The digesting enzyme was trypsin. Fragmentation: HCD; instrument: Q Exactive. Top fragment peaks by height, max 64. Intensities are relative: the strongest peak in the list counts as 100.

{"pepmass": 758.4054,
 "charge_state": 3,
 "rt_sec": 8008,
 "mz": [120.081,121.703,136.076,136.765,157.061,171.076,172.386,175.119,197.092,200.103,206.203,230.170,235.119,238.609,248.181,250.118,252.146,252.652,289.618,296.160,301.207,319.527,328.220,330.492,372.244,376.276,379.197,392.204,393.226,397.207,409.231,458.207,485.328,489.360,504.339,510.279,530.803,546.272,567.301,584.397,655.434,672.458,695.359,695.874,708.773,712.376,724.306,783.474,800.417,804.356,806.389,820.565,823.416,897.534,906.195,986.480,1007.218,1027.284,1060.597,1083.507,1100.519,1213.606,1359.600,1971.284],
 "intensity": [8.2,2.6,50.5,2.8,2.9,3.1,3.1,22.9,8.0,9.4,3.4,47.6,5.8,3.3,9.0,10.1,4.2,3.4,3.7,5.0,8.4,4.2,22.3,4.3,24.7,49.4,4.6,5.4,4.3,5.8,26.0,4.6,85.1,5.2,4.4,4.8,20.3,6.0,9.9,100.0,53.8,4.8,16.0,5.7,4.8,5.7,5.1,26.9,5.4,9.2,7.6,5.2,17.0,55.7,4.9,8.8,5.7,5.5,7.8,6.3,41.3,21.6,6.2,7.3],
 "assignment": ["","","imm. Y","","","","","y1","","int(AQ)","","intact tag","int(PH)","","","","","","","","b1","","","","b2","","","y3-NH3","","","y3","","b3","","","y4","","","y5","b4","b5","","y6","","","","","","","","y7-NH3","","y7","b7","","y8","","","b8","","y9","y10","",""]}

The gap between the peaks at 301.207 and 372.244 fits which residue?
The spacing comes out at 71.037. That corresponds to alanine (A), residue mass 71.037.

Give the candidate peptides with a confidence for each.
1. [TMT6plex]-AALVAQNYINYQQGTPHR (0.99)

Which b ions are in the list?
b1, b2, b3, b4, b5, b7 and b8.

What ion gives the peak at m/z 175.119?
The annotation at m/z 175.119 is y1, which stands for the last residue (R), charge 1+.

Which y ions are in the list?
y1, y3, y4, y5, y6, y7, y8, y9 and y10.

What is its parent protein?
Latexin (LXN, Q9BS40), residues 13 to 30.